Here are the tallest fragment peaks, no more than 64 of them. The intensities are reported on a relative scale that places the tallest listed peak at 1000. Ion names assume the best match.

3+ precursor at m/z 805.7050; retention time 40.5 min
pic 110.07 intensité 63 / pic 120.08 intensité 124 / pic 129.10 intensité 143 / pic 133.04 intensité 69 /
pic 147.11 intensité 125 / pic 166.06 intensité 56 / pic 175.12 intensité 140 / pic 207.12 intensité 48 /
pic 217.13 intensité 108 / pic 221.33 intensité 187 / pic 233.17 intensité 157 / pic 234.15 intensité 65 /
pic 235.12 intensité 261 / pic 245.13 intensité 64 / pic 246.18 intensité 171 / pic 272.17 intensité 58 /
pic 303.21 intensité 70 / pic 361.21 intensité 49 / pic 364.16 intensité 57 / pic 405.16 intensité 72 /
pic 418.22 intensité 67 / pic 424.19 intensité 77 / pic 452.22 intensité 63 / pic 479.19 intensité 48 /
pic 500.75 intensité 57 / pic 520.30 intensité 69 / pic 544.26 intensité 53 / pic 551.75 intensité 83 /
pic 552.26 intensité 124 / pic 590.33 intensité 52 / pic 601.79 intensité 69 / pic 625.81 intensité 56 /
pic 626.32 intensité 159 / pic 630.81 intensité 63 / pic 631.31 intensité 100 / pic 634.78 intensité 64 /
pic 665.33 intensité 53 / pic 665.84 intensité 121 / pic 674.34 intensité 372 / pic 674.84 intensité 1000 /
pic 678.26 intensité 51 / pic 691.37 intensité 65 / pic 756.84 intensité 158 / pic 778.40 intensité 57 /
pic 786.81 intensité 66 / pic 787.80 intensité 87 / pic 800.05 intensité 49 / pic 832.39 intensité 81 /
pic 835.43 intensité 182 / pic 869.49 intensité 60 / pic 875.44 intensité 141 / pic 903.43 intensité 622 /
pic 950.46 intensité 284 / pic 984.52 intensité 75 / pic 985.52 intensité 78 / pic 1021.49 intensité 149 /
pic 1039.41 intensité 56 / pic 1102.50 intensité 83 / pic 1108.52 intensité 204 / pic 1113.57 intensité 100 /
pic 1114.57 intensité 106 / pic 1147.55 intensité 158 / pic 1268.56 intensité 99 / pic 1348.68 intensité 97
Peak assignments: y1 +R = 175.12 | y2 +K = 303.21 | y5 +SAE = 590.33 | y6 +T = 691.37 | y7 +S = 778.40 | y8 +G = 835.43 | y8^2 = 418.22 | y9 +D = 950.46 | y10 +A = 1021.49 | y11 +S = 1108.52 | y12 +C(cam) = 1268.56 | y12^2 = 634.78 | y14^2 +PF = 756.84 | b8 = 832.39 | b9 +A = 903.43 | b9^2 = 452.22 | b10^2 +P = 500.75 | b11 +F = 1147.55 | a9 = 875.44 | int. PFC(cam) = 405.16 | int. PFC(cam)SAD = 678.26 | Imm-F = 120.08 | Imm-C(cam) = 133.04
Top hit: FRVEEGGGAPFC(cam)SADGSTSAEKR
Certainty: confident
Chemical formula: C100H155N31O37S
Precursor error: +0.4 ppm
From protein: Junctional cadherin 5-associated protein (JCAD, Q9P266)
Protein positions: 935-957
Taxon: Homo sapiens
Precursor neutral mass: 2414.093 Da
Order not shown by the fragments: F1-G8, S19-E21

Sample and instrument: The specimen is from Homo sapiens. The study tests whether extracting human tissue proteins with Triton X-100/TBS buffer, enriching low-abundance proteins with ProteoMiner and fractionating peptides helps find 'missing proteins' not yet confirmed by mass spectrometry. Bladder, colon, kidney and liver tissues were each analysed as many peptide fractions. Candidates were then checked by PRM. Conditions of this sample: material: kidney tissue; method: LC-MS/MS, Q Exactive HF. The peptides result from digestion with trypsin. Tandem mass spectra were obtained by HCD.